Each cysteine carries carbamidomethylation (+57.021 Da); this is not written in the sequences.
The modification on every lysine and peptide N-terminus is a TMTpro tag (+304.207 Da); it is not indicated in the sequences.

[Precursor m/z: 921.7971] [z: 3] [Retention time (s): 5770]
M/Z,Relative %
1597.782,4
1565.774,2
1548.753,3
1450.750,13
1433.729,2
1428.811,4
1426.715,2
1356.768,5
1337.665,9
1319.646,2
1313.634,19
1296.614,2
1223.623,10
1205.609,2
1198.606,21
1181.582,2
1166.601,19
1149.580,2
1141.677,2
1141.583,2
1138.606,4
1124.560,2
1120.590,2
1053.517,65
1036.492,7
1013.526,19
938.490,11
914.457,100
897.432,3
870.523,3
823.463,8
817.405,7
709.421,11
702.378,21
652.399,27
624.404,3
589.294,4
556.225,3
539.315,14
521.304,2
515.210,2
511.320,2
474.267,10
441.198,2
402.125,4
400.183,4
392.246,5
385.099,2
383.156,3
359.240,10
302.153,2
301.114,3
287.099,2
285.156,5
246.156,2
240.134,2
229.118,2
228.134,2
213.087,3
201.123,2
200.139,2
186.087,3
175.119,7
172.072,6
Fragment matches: y1 +R at 175.119; y2 +A at 246.156; y3 +L at 359.240; y4 +D at 474.267; y5 +D at 589.294; y6 +L at 702.378; y7 +D at 817.405; y8 +P at 914.457; y9 +V at 1013.526; y10 +Q at 1141.583; y11 +G at 1198.606; y12 +D at 1313.634; y13 +L at 1426.715; y15 +GN at 1597.782; b1 +S at 392.246; b2 +F at 539.315; b3 +L at 652.399; b4 +G at 709.421; b5 +N at 823.463; b6 +D at 938.490; b7 +D at 1053.517; b8 +I at 1166.601; b9 +G at 1223.623; b10 +N at 1337.665; b11 +L at 1450.750; b12 +D at 1565.774; y8-NH3 at 897.432; y10-NH3 at 1124.560; y11-NH3 at 1181.582; y12-NH3 at 1296.614; b2-H2O at 521.304; b7-NH3 at 1036.492; b8-NH3 at 1149.580; b9-H2O at 1205.609; b10-H2O at 1319.646; b11-NH3 at 1433.729; b12-NH3 at 1548.753; a2 at 511.320; a3 at 624.404; a8 at 1138.606; GN internal at 172.072; GQ internal at 186.087; NL-CO internal at 200.139; DI-CO internal at 201.123; PD internal at 213.087; NL internal at 228.134; DI internal at 229.118; LGN internal at 285.156; GND internal at 287.099; DGQ internal at 301.114; LGND internal at 400.183; GNDD internal at 402.125; PDLD internal at 441.198; PDLDD internal at 556.225
Shortlist:
  SFLGNDDIGNLDGQVPDLDDLAR | firm, 99%
Molecular formula: C112[13C]7H188N30[15N]2O43
Calculated mass: 2762.3684 Da
Mass error: +0.4 ppm
Cleavages seen: 22 of 22
Precursor neutral mass: 2762.369 Da

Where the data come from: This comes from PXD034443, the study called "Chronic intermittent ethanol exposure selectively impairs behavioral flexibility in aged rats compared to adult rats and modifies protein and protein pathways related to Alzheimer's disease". Taxon: Rattus norvegicus. Recorded for this sample: material: hippocampus; time: young adult (8 weeks old at start); tmt mix: ethanol gavage and water gavage rats; fraction: 16. Digestion was done with trypsin. Tandem mass spectra were obtained on Q Exactive HF.